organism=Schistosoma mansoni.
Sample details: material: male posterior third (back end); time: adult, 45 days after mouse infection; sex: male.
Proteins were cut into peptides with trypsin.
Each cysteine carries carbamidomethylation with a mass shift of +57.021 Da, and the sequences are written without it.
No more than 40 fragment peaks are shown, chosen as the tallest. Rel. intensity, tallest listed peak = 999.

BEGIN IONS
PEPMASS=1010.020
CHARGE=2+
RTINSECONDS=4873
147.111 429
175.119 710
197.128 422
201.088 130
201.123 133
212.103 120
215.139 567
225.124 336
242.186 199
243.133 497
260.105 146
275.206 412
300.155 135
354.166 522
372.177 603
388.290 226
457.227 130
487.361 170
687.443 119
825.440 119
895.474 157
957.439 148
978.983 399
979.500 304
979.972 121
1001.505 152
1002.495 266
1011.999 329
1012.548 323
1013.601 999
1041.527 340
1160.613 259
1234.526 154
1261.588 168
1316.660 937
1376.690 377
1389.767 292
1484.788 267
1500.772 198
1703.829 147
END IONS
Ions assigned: 147.111 is y1, 215.139 is a2, 225.124 is b2-H2O, 243.133 is b2, 275.206 is y2, 300.155 is int(EVA), 354.166 is b3-H2O, 372.177 is b3, 388.290 is y3, 487.361 is y4, 687.443 is y6, 957.439 is b8-H2O, 1001.505 is precursor-NH3²⁺
Top candidate: ELEMQTKDEEVAEVLKK
Estimated confidence: fairly confident, 90%
Elemental formula: C86H147N21O32S
Residues whose order the peaks leave open: E1-L2, M4-V11, A12-E13